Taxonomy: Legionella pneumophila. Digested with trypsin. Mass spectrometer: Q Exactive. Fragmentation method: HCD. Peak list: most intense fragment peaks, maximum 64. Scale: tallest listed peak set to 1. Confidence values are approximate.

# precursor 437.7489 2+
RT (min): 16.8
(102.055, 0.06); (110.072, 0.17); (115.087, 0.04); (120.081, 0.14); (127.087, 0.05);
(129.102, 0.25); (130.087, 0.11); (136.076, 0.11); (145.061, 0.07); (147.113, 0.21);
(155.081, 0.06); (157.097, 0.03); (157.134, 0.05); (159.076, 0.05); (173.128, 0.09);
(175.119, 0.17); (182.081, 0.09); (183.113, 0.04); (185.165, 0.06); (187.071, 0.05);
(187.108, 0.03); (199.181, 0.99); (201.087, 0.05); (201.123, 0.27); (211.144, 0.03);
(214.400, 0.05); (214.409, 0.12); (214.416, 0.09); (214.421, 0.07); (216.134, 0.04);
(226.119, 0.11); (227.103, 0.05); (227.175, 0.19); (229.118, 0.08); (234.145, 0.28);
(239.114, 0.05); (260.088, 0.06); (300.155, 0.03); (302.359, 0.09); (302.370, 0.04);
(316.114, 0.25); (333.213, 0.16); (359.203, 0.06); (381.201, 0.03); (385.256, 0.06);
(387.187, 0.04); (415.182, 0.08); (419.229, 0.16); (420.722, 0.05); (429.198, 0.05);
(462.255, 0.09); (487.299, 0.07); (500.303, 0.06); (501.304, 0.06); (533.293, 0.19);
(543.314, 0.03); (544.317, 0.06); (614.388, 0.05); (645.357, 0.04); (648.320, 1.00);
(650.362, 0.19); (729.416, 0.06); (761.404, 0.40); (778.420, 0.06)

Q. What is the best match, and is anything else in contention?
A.
  LLDAEVSK - 99%

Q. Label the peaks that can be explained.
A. 147.11 -> y1 | 234.15 -> y2 | 333.21 -> y3 | 462.26 -> y4 | 533.29 -> y5 | 648.32 -> y6 | 761.40 -> y7 | 227.18 -> b2 | 129.10 -> y1-H2O | 130.09 -> y1-NH3 | 216.13 -> y2-H2O | 199.18 -> a2 | 159.08 -> internal DA-CO | 187.07 -> internal DA | 187.11 -> internal VS | 201.09 -> internal AE | 201.12 -> internal LD-CO | 229.12 -> internal LD | 300.16 -> internal LDA | 316.11 -> internal DAE | 387.19 -> internal AEVS | 415.18 -> internal DAEV | 429.20 -> internal LDAE | 102.06 -> E immonium

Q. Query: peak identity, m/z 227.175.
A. The m/z 227.175 peak is b2, meaning the first 2 residues (LL), charge 1+.

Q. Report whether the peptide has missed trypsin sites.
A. None were missed.

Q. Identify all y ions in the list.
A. y1, y2, y3, y4, y5, y6 and y7.

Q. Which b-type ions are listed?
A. b2.